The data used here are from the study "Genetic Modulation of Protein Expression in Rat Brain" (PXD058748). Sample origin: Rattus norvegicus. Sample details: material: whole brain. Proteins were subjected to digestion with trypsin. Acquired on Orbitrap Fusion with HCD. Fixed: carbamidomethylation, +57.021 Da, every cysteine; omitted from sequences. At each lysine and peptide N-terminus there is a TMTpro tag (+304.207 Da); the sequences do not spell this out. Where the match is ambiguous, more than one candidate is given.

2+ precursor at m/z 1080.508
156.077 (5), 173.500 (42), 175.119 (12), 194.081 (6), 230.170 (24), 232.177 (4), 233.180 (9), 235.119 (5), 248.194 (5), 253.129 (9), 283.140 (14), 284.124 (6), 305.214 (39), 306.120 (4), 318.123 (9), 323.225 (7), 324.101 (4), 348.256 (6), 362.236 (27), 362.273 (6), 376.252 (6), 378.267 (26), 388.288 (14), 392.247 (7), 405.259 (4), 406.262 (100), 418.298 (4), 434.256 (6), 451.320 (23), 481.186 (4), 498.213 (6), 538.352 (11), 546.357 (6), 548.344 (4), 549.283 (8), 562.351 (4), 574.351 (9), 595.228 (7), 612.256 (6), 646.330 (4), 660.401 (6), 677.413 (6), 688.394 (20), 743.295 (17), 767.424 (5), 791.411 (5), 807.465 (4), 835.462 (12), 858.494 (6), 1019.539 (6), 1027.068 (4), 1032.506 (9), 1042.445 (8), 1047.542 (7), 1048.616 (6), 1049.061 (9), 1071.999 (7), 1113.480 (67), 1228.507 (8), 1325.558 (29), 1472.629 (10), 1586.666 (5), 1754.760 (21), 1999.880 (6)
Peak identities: 175.119 y1, 498.213 y3, 612.256 y4, 743.295 y5, 1042.445 y8, 1113.480 y9, 1228.507 y10, 1325.558 y11, 1472.629 y12, 1586.666 y13, 1754.760 y15, 406.262 b1, 574.351 b3, 688.394 b4, 835.462 b5, 1047.542 b7, 318.123 y2-NH3, 481.186 y3-NH3, 595.228 y4-NH3, 378.267 a1, 546.357 a3, 660.401 a4, 807.465 a5, 1071.999 prec-NH3^2+, 283.140 int. PAN, 284.124 int. PDA, 324.101 int. YC, 305.214 intact tag
Candidates, best first:
1) TPANFPDAGLEMNYCR [0.99]
Modifications: only the fixed ones
Formula: C87[13C]7H143N23[15N]2O29S2
Theoretical neutral mass: 2159.0101 Da
Bond coverage: 11 of 15
Residues whose order the peaks leave open: P2-A3, G9-E11, Y14-C15